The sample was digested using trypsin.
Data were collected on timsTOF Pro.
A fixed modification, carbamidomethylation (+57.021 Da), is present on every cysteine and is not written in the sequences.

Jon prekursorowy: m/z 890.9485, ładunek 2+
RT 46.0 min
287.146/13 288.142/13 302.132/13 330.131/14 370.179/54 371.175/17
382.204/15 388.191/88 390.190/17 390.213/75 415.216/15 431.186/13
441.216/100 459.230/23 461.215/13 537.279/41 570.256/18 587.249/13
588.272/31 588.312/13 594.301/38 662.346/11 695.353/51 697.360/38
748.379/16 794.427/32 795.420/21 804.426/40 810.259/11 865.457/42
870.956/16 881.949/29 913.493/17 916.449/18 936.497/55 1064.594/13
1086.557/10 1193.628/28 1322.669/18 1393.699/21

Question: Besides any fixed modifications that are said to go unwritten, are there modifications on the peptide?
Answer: Yes, report acetylation on the N-terminus.

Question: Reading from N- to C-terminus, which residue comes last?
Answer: Lysine [K].

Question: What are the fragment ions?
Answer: y3 +WGK 390.213; y4 +F 537.279; y5 +G 594.301; y6 +T 695.353; y7 +V 794.427; y8 +A 865.457; y9 +A 936.497; y10 +K 1064.594; y11 +E 1193.628; y12 +E 1322.669; y13 +A 1393.699; y13++ 697.360; y15++ +LT 804.426; b2 +[+42.0106]-ML 287.146; b3 +T 388.191; b4 +A 459.230; b5 +E 588.272; b8 +EKA 916.449; b10 +AV 1086.557; y11-H2O++ 588.312; y15-H2O++ 795.420; b3-H2O 370.179; b4-H2O 441.216; b5-H2O 570.256; precursor-H2O++ 881.949; TAE internal 302.132; AEE internal 330.131; LTAE internal 415.216

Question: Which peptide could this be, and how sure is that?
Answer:
1. [+42.0106]-MLTAEEKAAVTGFWGK	firm, 99%